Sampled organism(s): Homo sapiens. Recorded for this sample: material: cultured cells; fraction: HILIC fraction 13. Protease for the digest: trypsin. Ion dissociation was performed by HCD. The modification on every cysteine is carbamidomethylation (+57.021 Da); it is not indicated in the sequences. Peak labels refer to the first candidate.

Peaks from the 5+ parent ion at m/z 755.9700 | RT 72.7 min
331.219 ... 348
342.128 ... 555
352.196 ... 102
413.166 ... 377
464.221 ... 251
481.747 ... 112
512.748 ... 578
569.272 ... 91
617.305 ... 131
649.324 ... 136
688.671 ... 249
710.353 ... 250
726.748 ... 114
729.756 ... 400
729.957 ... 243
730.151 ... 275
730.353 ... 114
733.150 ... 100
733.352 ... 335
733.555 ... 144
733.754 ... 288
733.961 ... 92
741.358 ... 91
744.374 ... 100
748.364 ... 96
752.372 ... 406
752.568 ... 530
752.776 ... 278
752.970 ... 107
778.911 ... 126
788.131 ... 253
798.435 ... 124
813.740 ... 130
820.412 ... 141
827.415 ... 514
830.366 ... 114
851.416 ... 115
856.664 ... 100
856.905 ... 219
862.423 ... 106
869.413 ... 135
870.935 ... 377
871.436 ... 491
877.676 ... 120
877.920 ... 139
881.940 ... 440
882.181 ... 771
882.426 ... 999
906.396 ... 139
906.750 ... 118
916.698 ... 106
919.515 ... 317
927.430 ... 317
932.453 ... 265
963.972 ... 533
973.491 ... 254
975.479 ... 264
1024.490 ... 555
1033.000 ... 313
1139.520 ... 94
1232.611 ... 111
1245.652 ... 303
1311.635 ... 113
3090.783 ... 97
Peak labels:
331.22  y2+
352.20  b3+
481.75  y9++
617.31  b15+++
688.67  y18+++
710.35  y13++
733.35  y31^5
733.56  y31^5 isotope
733.75  y31^5 2nd isotope
733.96  y31^5 3rd isotope
752.37  p-H2O^5
752.57  p-NH3^5
813.74  y21+++
827.42  y15++
851.42  y22+++
856.91  b14++
862.42  y16-NH3++
870.94  y16++
871.44  y16++ isotope
963.97  y17++
975.48  y25+++
Top candidate: LHTFESHKDEIFQ(+0.98)VHWSPHNETILASSGTDRR, 75% or LHTFESHKDEIFQVHWSPHNETILASSGTDRR isolated at M+1, 15%
Deamidation and a 13C precursor both add about 1 Da.
Organism: Homo sapiens